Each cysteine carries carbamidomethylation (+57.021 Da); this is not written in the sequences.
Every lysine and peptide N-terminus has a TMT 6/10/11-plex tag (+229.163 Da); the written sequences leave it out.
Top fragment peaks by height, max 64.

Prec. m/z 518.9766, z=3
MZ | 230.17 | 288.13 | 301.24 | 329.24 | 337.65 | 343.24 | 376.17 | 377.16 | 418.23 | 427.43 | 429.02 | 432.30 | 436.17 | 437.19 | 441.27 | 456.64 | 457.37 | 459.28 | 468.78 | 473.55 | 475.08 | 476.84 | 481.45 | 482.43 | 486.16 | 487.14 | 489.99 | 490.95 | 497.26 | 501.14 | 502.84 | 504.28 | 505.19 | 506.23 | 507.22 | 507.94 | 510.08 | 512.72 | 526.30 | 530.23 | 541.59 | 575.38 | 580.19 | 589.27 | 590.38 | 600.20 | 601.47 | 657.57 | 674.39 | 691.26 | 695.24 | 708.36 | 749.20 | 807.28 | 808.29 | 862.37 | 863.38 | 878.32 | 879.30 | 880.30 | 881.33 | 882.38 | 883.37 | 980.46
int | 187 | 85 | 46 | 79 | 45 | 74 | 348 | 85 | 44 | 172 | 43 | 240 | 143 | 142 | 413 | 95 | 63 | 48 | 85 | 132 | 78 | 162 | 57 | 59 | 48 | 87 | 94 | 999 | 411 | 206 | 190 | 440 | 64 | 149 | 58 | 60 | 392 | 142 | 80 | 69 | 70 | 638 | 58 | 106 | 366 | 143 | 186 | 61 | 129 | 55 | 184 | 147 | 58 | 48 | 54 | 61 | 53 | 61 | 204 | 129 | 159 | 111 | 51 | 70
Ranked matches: {"HINTWVAQK": "high"}
Molecular formula: C66[13C]8H117N17[15N]2O17 | Precursor mass error: -0.3 ppm | Matched intensity: 48% | Precursor neutral mass: 1553.908 Da | Order taken from the database: H1-T4
Assignments:
288.13 y3^2+
337.65 y4^2+
376.17 y1
377.16 y1 isotope
432.30 b5-H2O^2+
441.27 b5^2+
486.16 y2-H2O
487.14 y2-NH3
490.95 b6^2+
504.28 y2
505.19 y2 isotope
526.30 b7^2+
575.38 y3
590.38 b8^2+
674.39 y4
695.24 b4
881.33 b5
882.38 b5 isotope
980.46 b6

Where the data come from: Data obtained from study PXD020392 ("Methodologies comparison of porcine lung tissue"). The biological source of the sample is Sus scrofa domesticus. Sample details: material: lung tissue; tmt mix: control and hydrogen sulfide inhalation lung samples; fraction: fraction 4. The sample was digested using trypsin. Instrument and fragmentation method: Orbitrap Fusion Lumos, CID. Fragments were measured at unit resolution, so match them within 0.5 m/z.